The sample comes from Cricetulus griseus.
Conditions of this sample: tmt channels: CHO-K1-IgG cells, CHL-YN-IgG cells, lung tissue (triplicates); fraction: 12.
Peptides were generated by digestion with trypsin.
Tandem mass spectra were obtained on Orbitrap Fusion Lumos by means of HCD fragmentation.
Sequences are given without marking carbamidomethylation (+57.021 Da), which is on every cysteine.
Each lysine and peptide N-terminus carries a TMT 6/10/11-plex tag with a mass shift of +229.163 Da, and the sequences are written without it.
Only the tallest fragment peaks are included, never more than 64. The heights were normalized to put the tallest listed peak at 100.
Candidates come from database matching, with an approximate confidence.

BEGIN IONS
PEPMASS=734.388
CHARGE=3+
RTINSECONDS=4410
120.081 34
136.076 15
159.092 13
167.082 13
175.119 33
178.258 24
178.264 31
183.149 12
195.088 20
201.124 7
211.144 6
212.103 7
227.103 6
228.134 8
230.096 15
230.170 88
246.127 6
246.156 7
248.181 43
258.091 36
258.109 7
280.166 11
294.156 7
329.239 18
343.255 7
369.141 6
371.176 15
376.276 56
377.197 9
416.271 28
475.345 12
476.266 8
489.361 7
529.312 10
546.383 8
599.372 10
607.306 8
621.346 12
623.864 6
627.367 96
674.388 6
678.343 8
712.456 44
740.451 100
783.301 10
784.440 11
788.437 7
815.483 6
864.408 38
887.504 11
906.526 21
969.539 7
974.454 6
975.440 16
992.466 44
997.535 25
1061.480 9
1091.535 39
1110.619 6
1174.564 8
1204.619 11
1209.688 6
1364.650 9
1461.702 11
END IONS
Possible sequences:
* VSPNLPCIVQEGAMVMAR - almost certain
Modified residues: only the fixed ones; Molecular formula: C91[13C]4H162N25[15N]O27S3; Intensity explained: 64%; Bond coverage: 15 of 17; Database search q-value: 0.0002; Precursor neutral mass: 2200.142 Da
Assigned peaks: y1 at 175.119 | internal LP-CO at 183.149 | internal LP at 211.144 | internal PN at 212.103 | internal NL at 228.134 | internal PC-CO at 230.096 | whole tag at 230.170 | y2 at 246.156 | internal PC at 258.091 | internal QE at 258.109 | b1 at 329.239 | internal LPC at 371.176 | y3 at 377.197 | b2 at 416.271 | y4 at 476.266 | a4 at 599.372 | y5 at 607.306 | b4 at 627.367 | y6 at 678.343 | a5 at 712.456 | b5 at 740.451 | y8 at 864.408 | a7 at 969.539 | y9-H2O at 974.454 | y9-NH3 at 975.440 | y9 at 992.466 | b7 at 997.535 | y10 at 1091.535 | b8 at 1110.619 | y11 at 1204.619 | b9 at 1209.688 | y12 at 1364.650 | y13 at 1461.702